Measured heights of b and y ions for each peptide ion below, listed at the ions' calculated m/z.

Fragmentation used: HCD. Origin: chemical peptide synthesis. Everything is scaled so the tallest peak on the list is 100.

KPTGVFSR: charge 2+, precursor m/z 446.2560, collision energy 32
175.1190 5 y1
226.1550 12 b2
327.2027 3 b3
382.2085 19 y7++
409.2194 6 y3
508.2878 4 y4
565.3093 24 y5
666.3569 44 y6
763.4097 100 y7

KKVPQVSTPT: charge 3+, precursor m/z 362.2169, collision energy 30
120.0655 38 y1
129.1022 60 b2++
217.1183 100 y2
227.1628 30 b4++
257.1972 6 b2
291.1921 10 b5++
340.7263 16 b6++
356.2656 27 b3
384.2423 9 b7++
434.7662 19 b8++
453.3184 6 b4
581.3770 19 b5
680.4454 8 b6
767.4774 4 b7
868.5251 3 b8

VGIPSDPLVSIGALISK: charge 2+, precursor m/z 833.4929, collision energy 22
234.1448 2 y2
270.1812 4 b3
569.2930 7 b6
588.3715 2 y6
698.9059 100 y14++
755.4480 5 y15++
788.4876 5 y8
1097.6929 10 y11
1212.7198 2 y12
1299.7518 2 y13
1396.8046 9 y14

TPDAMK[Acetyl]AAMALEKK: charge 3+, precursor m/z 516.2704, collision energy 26
147.1128 8 y1
199.1077 15 b2
275.2078 25 y2
294.6894 8 y5++
314.1347 5 b3
343.6625 33 b6++
360.2097 18 y6++
379.1811 28 b7++
395.7282 20 y7++
404.2504 10 y3
414.6996 20 b8++
431.2468 10 y8++
480.2199 8 b9++
517.3344 28 y4
581.8198 20 y10++
588.3715 63 y5
617.3383 28 y11++
674.8518 100 y12++
686.3178 18 b6
719.4120 60 y6
723.3782 90 y13++
757.3549 35 b7
790.4492 38 y7
828.3920 28 b8
861.4863 28 y8
959.4325 8 b9
1030.4696 8 b10
1031.5918 5 y9

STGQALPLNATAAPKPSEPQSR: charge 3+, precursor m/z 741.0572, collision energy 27
189.0870 6 b2
374.1670 4 b4
445.2041 5 b5
487.2623 2 y4
513.2723 3 y9++
558.2882 5 b6
727.3734 2 y14++
783.9153 2 y15++
800.3897 4 y7
832.4418 100 y16++
888.9838 25 y17++
924.5023 24 y18++
988.5316 2 y19++
1017.0424 6 y20++
1025.5375 6 y9
1096.5746 2 y10
1167.6117 1 y11

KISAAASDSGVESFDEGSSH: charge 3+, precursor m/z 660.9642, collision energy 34
156.0768 100 y1
242.1863 3 b2
243.1088 35 y2
271.6685 1 b6++
315.1845 1 b7++
329.2183 3 b3
330.1408 18 y3
387.1623 46 y4
389.6537 4 y7++
400.2554 4 b4
433.1698 1 y8++
444.7247 4 b10++
471.2926 12 b5
516.2049 34 y5
542.3297 19 b6
629.3617 7 b7
631.2318 58 y6
744.3887 15 b8
778.3002 26 y7
831.4207 6 b9
865.3323 42 y8
888.4421 68 b10
987.5106 19 b11
994.3748 28 y9
1116.5531 6 b12
1150.4647 2 y11
1203.5852 2 b13

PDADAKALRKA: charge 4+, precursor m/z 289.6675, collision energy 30
213.0870 60 b2
218.1499 21 y2
244.1712 15 y4++
253.1729 17 y7+++
279.6897 52 y5++
284.1241 29 b3
343.7372 34 y6++
374.2510 23 y3
379.2558 16 y7++
399.1510 28 b4
436.7693 15 y8++
487.3351 65 y4
558.3722 100 y5
686.4672 10 y6

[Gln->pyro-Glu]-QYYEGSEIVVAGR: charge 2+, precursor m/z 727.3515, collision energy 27
175.1190 13 y1
232.1404 24 y2
303.1775 58 y3
402.2459 69 y4
438.1660 37 b3
501.3144 57 y5
567.2086 12 b4
614.3984 37 y6
624.2300 24 b5
711.2620 8 b6
743.4410 33 y7
830.4730 27 y8
840.3046 13 b7
887.4945 100 y9
953.3887 12 b8
1016.5371 32 y10

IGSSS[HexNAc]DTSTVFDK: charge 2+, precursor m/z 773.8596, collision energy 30
147.1128 16 y1
171.1128 68 b2
258.1448 25 b3
262.1397 27 y2
345.1768 9 b4
409.2082 68 y3
508.2766 36 y4
609.3243 43 y5
645.2908 4 y10++
696.3563 57 y6
717.3176 11 y12++
797.4039 100 y7
912.4309 59 y8
1202.5424 5 y9
1289.5743 4 y10